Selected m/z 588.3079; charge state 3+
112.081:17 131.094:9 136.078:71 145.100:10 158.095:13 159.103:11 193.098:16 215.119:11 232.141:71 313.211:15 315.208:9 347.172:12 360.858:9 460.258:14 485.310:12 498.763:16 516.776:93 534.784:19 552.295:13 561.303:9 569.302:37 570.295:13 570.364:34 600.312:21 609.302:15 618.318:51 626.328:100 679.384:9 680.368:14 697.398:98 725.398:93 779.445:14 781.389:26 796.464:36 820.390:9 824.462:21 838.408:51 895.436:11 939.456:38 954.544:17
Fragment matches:
232.141 y2
347.172 y3
460.258 y4
561.303 y5
618.318 y6
781.389 y7
838.408 y8
939.456 y9
569.302 b5
626.328 b6
725.398 b7
824.462 b8
158.095 y1-NH3
600.312 y6-H2O
820.390 y8-H2O
609.302 b6-NH3
697.398 a7
136.078 immonium Y
What it could be:
#1 RPVTDGVVTGYGTIDGR - 0.99
Modified residues: none; Molecular formula: C75H123N23O26; Calculated mass: 1761.9010 Da; Error: +0.5 ppm; From protein: Detergent sensitivity rescuer dtsR2 (Cgl0707, Q8NSG8); Species: Corynebacterium glutamicum; Observed mass: 1761.902 Da; Order not fixed by the main ion series: R1-D5, G16-R17

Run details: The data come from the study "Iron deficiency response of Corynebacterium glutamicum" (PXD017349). The sample was taken from Corynebacterium glutamicum ATCC 13032. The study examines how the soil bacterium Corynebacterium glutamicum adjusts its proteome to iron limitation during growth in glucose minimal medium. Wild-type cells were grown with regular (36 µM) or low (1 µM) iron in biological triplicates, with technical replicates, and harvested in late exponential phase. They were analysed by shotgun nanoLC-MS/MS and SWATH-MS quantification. Experimental condition: strain: ATCC 13032; genotype: wild type; material: cells; medium: glucose minimal medium; time: late exponential phase; treatment: regular iron; dose: 36 µM iron. Enzyme used for proteolysis: trypsin. Mass spectrometer used: TripleTOF 6600.